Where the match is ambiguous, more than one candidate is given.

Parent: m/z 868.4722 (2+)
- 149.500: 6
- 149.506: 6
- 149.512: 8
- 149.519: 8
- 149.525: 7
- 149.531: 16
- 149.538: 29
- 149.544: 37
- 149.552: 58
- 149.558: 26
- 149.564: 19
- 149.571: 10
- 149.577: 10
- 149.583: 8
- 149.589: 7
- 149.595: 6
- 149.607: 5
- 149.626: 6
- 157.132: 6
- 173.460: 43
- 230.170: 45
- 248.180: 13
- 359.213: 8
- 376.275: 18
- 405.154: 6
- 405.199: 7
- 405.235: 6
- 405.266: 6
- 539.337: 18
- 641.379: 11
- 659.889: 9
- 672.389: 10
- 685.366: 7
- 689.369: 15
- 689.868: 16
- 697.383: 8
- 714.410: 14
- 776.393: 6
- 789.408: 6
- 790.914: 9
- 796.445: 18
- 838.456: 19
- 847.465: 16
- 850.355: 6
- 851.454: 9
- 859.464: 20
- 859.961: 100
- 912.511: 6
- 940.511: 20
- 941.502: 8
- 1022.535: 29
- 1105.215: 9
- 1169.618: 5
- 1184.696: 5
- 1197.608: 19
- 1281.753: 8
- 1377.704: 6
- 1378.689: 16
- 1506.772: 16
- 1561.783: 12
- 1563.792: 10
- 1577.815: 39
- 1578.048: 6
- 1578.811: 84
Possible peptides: {"(tmt)-EQARPEQEYK(tmt)": "98%"}
PTMs: a TMT 6/10/11-plex tag on the N-terminus and a TMT 6/10/11-plex tag on K10
Molecular formula: C70[13C]8H124N18[15N]2O24
Error: -0.5 ppm
Explained intensity: 34%
Cleavages seen: 5 of 9
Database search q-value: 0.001
Protein: Actin-like protein 9 (ACTL9, Q8TC94)
Position in protein: 268-277
Measured neutral mass: 1734.930 Da
Order taken from the database: Q2-R4, P5-E6, Q7-E8
Assignments:
230.170,whole tag
359.213,b1
376.275,y1
539.337,y2
689.369,y9++
689.868,y9++ iso1
697.383,b4-NH3
714.410,b4
796.445,y4
859.464,precursor-H2O++
859.961,precursor-NH3++
912.511,a6
940.511,b6
1022.535,y6
1169.618,a8
1197.608,b8

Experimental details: The analysed material came from Homo sapiens. Sample conditions: material: sperm from semen; clinical group: normal. The digestion used trypsin. Acquired on Orbitrap Fusion with HCD.